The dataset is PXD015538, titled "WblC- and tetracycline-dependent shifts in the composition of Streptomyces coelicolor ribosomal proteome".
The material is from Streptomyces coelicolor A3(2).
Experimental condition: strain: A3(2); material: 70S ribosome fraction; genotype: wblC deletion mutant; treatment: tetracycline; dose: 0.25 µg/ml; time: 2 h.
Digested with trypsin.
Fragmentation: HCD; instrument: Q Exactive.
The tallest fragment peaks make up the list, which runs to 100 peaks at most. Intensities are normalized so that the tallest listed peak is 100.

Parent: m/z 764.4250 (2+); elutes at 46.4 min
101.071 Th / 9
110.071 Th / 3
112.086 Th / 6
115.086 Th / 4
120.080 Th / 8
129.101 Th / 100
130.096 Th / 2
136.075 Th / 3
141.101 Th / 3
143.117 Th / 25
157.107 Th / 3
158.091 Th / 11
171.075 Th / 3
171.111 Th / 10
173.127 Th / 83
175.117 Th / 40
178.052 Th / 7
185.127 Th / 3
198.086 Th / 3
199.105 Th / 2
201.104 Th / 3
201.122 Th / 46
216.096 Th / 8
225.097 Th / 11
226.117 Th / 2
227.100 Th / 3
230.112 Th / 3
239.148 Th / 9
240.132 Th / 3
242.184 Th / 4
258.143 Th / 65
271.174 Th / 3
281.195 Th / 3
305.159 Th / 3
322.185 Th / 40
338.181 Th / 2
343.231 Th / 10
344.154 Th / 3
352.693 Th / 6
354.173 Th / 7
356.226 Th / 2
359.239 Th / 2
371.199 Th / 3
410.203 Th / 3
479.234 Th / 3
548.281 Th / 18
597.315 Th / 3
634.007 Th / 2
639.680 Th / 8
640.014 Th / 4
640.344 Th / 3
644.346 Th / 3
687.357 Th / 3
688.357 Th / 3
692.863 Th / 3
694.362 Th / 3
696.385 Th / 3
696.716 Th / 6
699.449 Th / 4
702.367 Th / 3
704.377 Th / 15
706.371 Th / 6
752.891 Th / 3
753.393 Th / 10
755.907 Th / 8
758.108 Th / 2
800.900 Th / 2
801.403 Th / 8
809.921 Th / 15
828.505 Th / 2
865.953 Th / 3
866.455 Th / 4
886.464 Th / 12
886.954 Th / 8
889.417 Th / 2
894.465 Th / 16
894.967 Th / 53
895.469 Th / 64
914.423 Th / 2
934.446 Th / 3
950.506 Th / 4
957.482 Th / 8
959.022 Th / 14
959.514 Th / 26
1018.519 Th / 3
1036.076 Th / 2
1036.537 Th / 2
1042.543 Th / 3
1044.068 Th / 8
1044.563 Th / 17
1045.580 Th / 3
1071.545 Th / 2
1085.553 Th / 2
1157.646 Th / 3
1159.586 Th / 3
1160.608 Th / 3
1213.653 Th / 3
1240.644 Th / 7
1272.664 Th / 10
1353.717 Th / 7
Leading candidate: VRDLSEEQLVAIR, probability 0.90
Elemental formula: C65H114N20O22 | Bonds covered: 9 of 12 | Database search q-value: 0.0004 | Source protein: Small ribosomal subunit protein uS13 (rpsM, O86773) | Observed mass: 1526.835 Da
Assignments: 175.117 = y1, 1044.563 = y9, 158.091 = y1-NH3, 1272.664 = y11, 239.148 = b2-NH3, 101.071 = Imm-Q, 755.907 = parent-NH3++, 1240.644 = b11, 1353.717 = b12, 354.173 = b3-NH3, 112.086 = Imm-R-NH3, 706.371 = y12-NH3++, 699.449 = y6, 1157.646 = y10, 371.199 = b3, 271.174 = y2-NH3, 157.107 = y1-H2O, 479.234 = b8++, 828.505 = y7, 359.239 = y3